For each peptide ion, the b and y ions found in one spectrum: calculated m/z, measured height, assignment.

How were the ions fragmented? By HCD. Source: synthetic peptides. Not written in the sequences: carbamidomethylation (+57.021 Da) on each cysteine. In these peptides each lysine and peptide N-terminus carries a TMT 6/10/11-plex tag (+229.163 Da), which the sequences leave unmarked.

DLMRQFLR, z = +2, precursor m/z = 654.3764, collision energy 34
- 175.119;90 <y(1)>
- 288.203;7 <y(2)>
- 345.197;47 <b(1)>
- 360.219;2 <y(5)^2+>
- 373.215;13 <b(4)^2+>
- 425.739;3 <y(6)^2+>
- 435.271;8 <y(3)>
- 437.244;7 <b(5)^2+>
- 458.281;23 <b(2)>
- 482.281;100 <y(7)^2+>
- 510.779;10 <b(6)^2+>
- 563.330;17 <y(4)>
- 567.321;16 <b(7)^2+>
- 589.322;23 <b(3)>
- 719.431;2 <y(5)>
- 745.423;12 <b(4)>
- 850.472;3 <y(6)>
- 873.481;3 <b(5)>
- 963.556;13 <y(7)>
- 1020.550;10 <b(6)>

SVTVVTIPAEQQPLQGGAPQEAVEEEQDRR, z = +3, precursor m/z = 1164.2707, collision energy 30
- 331.220;100 <y(2)>
- 616.387;33 <b(4)>
- 715.455;33 <b(5)>
- 816.503;33 <b(6)>
- 929.587;67 <b(7)>
- 1281.613;67 <y(23)^2+>

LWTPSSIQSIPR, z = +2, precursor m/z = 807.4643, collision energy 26
- 175.119;5 <y(1)>
- 272.172;22 <y(2)>
- 343.254;98 <b(1)>
- 385.256;2 <y(3)>
- 472.288;5 <y(4)>
- 492.777;2 <y(9)^2+>
- 529.334;54 <b(2)>
- 600.346;5 <y(5)>
- 630.381;75 <b(3)>
- 713.430;4 <y(6)>
- 814.466;2 <b(5)>
- 887.495;4 <y(8)>
- 901.498;9 <b(6)>
- 984.547;100 <y(9)>
- 1014.582;11 <b(7)>
- 1085.595;57 <y(10)>
- 1142.641;7 <b(8)>
- 1229.673;10 <b(9)>
- 1271.674;97 <y(11)>
- 1342.757;21 <b(10)>

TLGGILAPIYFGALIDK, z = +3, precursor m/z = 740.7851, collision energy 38
- 331.218;2 <b(1)>
- 376.276;39 <y(1)>
- 444.302;2 <b(2)>
- 491.303;48 <y(2)>
- 501.323;1 <b(3)>
- 558.345;9 <b(4)>
- 604.387;47 <y(3)>
- 671.429;34 <b(5)>
- 717.471;22 <y(4)>
- 784.513;37 <b(6)>
- 788.508;9 <y(5)>
- 845.529;24 <y(6)>
- 855.550;100 <b(7)>
- 952.603;2 <b(8)>
- 992.598;11 <y(7)>
- 1065.687;25 <b(9)>
- 1155.661;6 <y(8)>
- 1228.750;6 <b(10)>
- 1365.798;2 <y(10)>

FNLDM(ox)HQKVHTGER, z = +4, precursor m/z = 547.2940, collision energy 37
- 175.119;25 <y(1)>
- 300.148;5 <y(5)^2+>
- 361.183;8 <y(3)>
- 377.239;7 <b(1)>
- 395.230;3 <y(8)^3+>
- 440.916;20 <y(9)^3+>
- 462.231;26 <y(4)>
- 489.928;16 <y(10)^3+>
- 491.282;28 <b(2)>
- 496.939;6 <b(8)^3+>
- 502.247;4 <b(6)^2+>
- 528.312;46 <y(7)^2+>
- 529.962;3 <b(9)^3+>
- 566.276;5 <b(7)^2+>
- 575.648;2 <b(10)^3+>
- 592.341;60 <y(8)^2+>
- 599.290;33 <y(5)>
- 603.979;1 <y(13)^3+>
- 604.366;13 <b(3)>
- 660.870;27 <y(9)^2+>
- 671.352;4 <b(13)^3+>
- 698.358;16 <y(6)>
- 719.393;100 <b(4)>
- 734.388;2 <y(10)^2+>
- 744.905;1 <b(8)^2+>
- 791.901;2 <y(11)^2+>
- 794.440;2 <b(9)^2+>
- 866.428;11 <b(5)>
- 905.465;2 <y(13)^2+>
- 1003.487;2 <b(6)>

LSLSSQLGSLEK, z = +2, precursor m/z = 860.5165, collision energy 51
- 343.254;98 <b(1)>
- 376.276;31 <y(1)>
- 430.286;100 <b(2)>
- 505.318;10 <y(2)>
- 543.370;33 <b(3)>
- 618.402;5 <y(3)>
- 630.402;32 <b(4)>
- 705.434;3 <y(4)>
- 717.434;13 <b(5)>
- 762.456;5 <y(5)>
- 845.493;9 <b(6)>
- 875.540;2 <y(6)>
- 958.577;2 <b(7)>
- 1015.599;2 <b(8)>

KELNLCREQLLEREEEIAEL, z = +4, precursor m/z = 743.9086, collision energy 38
- 132.102;93 <y(1)>
- 261.145;10 <y(2)>
- 294.218;31 <b(1)^2+>
- 332.182;3 <y(3)>
- 358.739;66 <b(2)^2+>
- 415.281;14 <b(3)^2+>
- 458.276;17 <b(7)^3+>
- 472.302;31 <b(4)^2+>
- 501.290;10 <b(8)^3+>
- 528.845;24 <b(5)^2+>
- 543.976;14 <b(9)^3+>
- 581.671;14 <b(10)^3+>
- 587.428;17 <b(1)>
- 608.860;10 <b(6)^2+>
- 619.366;17 <b(11)^3+>
- 662.380;24 <b(12)^3+>
- 714.414;10 <b(13)^3+>
- 751.432;14 <b(8)^2+>
- 757.428;14 <b(14)^3+>
- 800.442;28 <b(15)^3+>
- 815.461;7 <b(9)^2+>
- 843.456;100 <b(16)^3+>
- 872.003;7 <b(10)^2+>
- 881.151;34 <b(17)^3+>
- 904.830;38 <b(18)^3+>
- 928.545;10 <b(11)^2+>
- 947.844;17 <b(19)^3+>
- 993.066;14 <b(12)^2+>

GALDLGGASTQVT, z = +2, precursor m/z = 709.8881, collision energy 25
- 120.066;6 <y(1)>
- 219.134;33 <y(2)>
- 347.193;16 <y(3)>
- 448.240;6 <y(4)>
- 471.313;8 <b(3)>
- 535.272;4 <y(5)>
- 586.340;24 <b(4)>
- 699.424;41 <b(5)>
- 756.445;29 <b(6)>
- 813.467;47 <b(7)>
- 884.504;100 <b(8)>
- 971.536;49 <b(9)>
- 1072.584;26 <b(10)>
- 1200.642;41 <b(11)>

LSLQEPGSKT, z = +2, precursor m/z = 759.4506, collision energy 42
- 343.254;64 <b(1)>
- 424.240;1 <y(6)^2+>
- 430.286;86 <b(2)>
- 477.323;15 <y(2)>
- 543.370;41 <b(3)>
- 564.355;10 <y(3)>
- 621.377;10 <y(4)>
- 671.429;55 <b(4)>
- 699.922;3 <b(9)^2+>
- 718.430;100 <y(5)>
- 800.472;37 <b(5)>
- 847.472;11 <y(6)>
- 897.524;3 <b(6)>
- 954.546;3 <b(7)>
- 975.531;4 <y(7)>
- 1041.578;3 <b(8)>
- 1088.615;3 <y(8)>
- 1175.647;6 <y(9)>

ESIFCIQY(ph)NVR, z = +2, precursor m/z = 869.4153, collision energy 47
- 175.119;93 <y(1)>
- 274.187;20 <y(2)>
- 359.213;81 <b(1)>
- 388.230;13 <y(3)>
- 446.245;100 <b(2)>
- 559.329;72 <b(3)>
- 631.260;6 <y(4)>
- 706.397;50 <b(4)>
- 759.319;3 <y(5)>
- 866.428;34 <b(5)>
- 872.403;3 <y(6)>
- 979.512;6 <b(6)>
- 1107.571;3 <b(7)>
- 1179.502;2 <y(8)>

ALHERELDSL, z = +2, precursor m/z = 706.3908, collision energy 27
- 219.134;2 <y(2)>
- 301.207;7 <b(1)>
- 414.291;6 <b(2)>
- 418.751;4 <b(5)^2+>
- 483.272;4 <b(6)^2+>
- 539.814;6 <b(7)^2+>
- 551.350;3 <b(3)>
- 597.327;100 <b(8)^2+>
- 640.843;8 <b(9)^2+>
- 680.393;6 <b(4)>
- 732.389;6 <y(6)>
- 861.431;2 <y(7)>
- 998.490;4 <y(8)>
- 1111.574;4 <y(9)>